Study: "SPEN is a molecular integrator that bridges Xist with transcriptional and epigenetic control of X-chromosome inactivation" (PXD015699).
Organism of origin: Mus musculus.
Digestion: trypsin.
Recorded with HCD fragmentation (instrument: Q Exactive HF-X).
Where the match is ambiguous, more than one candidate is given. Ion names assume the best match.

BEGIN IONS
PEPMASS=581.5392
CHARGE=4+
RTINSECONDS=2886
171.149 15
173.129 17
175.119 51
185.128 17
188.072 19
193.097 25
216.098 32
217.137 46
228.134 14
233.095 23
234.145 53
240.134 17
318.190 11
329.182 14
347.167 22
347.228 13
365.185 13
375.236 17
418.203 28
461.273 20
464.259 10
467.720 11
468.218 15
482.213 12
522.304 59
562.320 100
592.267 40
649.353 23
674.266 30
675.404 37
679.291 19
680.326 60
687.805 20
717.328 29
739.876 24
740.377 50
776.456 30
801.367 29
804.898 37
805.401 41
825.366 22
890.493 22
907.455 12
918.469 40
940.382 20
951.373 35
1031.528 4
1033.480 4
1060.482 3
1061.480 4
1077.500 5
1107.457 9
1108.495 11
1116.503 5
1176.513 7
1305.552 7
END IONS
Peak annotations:
234.145,y(2)
347.228,y(3)
461.273,y(4)
562.320,y(5)
675.404,y(6)
776.456,y(7)
890.493,y(8)
804.898,y(14)²⁺
1061.480,b(8)
1176.513,b(9)
1305.552,b(10)
717.328,b(11)²⁺
329.182,internal-NTI
805.401,y(14)²⁺ iso1
Candidates:
1. DWRKEMTNDEKNTITNLSK [99%]
Calculated mass: 2322.1274 Da; Mass error: +0.1 ppm; Explained intensity: 31%; Bond coverage: 11 of 18; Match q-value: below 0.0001; Protein: DNA topoisomerase 1 (Top1, Q04750); Position in protein: 283-301; Neutral mass: 2322.128 Da; Residues the ladder does not order: D1-E5, M6-N8, S18-K19